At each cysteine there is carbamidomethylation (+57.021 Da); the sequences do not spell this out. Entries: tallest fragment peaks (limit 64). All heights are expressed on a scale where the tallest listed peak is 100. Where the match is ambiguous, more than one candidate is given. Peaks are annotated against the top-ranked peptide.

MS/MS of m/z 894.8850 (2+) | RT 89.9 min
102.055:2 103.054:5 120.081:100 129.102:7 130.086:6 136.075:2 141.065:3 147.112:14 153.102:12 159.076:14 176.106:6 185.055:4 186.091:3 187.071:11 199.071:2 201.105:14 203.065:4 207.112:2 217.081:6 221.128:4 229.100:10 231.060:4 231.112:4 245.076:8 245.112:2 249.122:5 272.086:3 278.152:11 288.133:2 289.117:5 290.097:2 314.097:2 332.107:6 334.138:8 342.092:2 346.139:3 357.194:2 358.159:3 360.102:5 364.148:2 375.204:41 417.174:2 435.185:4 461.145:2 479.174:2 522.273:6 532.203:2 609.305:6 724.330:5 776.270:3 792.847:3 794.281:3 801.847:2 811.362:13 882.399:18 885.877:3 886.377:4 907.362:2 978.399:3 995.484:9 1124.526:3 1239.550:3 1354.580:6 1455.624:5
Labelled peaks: 120.081 = Imm-F, 375.204 = y3, 882.399 = y8, 201.105 = PM-CO internal, 147.112 = y1, 159.076 = a2, 811.362 = y7, 278.152 = y2, 187.071 = b2, 229.100 = PM internal, 995.484 = y9, 334.138 = b3, 245.076 = DE internal, 129.102 = y1-H2O, 130.086 = y1-NH3, 522.273 = y4, 217.081 = TD internal, 1354.580 = y12, 609.305 = y5, 332.107 = TDD internal, 1455.624 = y13, 249.122 = FT internal, 724.330 = y6, 360.102 = DDE internal, 221.128 = FT-CO internal, 203.065 = SD internal, 435.185 = b4, 886.377 = precursor-H2O^2+ M+1, 185.055 = SD-H2O internal, 231.112 = FT-H2O internal, 231.060 = DD internal, 794.281 = b7, 1239.550 = y11, 272.086 = SDS-H2O internal, 358.159 = DEL internal, 1124.526 = y10, 885.877 = precursor-H2O^2+, 346.139 = FTD-H2O internal, 792.847 = y14-H2O^2+, 978.399 = b9, 776.270 = b7-H2O, 907.362 = b8, 357.194 = y3-H2O, 417.174 = b4-H2O, 801.847 = y14^2+, 479.174 = FTDD internal, 532.203 = b5-H2O, 102.055 = Imm-E, 364.148 = FTD internal, 342.092 = DDE-H2O internal, 290.097 = SDS internal, 314.097 = TDD-H2O internal, 199.071 = TD-H2O internal
Plausible peptides: {"DAFTDDELASDSFPMK": "99%"}
Formula: C77H113N17O30S
Precursor mass error: -0.3 ppm
Bond coverage: 14 of 15
Neutral mass: 1787.755 Da

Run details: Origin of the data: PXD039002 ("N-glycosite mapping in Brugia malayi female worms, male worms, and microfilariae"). Source organism: Brugia malayi. Experimental condition: material: microfilariae; time: microfilariae; treatment: PNGase F deglycosylation in 18O water; extract: total tryptic peptides (no enrichment). The proteins underwent trypsin digestion. Recorded with HCD fragmentation (instrument: Q Exactive).